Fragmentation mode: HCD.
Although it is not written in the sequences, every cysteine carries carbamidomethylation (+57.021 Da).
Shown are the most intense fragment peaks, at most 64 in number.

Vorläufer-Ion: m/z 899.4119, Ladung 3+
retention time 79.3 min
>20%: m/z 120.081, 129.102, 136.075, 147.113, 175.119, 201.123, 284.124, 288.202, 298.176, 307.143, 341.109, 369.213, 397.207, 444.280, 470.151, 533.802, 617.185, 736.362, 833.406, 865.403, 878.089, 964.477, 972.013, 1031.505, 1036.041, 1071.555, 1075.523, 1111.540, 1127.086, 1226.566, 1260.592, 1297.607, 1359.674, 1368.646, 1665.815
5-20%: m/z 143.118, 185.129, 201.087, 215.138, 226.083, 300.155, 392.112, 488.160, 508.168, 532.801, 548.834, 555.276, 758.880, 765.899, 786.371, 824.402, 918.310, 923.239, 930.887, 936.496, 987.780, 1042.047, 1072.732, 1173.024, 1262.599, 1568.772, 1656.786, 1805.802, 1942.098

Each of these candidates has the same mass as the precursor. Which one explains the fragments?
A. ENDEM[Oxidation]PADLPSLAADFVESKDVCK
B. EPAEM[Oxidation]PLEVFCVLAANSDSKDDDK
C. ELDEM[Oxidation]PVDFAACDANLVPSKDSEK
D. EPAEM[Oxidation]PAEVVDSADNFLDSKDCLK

A = ENDEM[Oxidation]PADLPSLAADFVESKDVCK.

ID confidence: high
Ion assignments: 120.081 = Imm-F, 129.102 = y1-H2O, 147.113 = y1, 185.129 = int(LA), 201.123 = int(SL), 226.083 = b2-H2O, 284.124 = int(PAD), 298.176 = int(LPS), 300.155 = int(ADL), 307.143 = y2, 341.109 = b3-H2O, 369.213 = int(PSLA), 392.112 = int(DEM[Oxidation]), 397.207 = int(PADL), 470.151 = b4-H2O, 488.160 = b4, 555.276 = int(PSLAAD), 617.185 = b5-H2O, 736.362 = y6, 824.402 = y15-H2O^2, 833.406 = y15^2, 865.403 = y7, 918.310 = b8, 964.477 = y8, 1031.505 = y19^2, 1111.540 = y9, 1226.566 = y10, 1297.607 = y11, 1368.646 = y12, 1568.772 = y14, 1665.815 = y15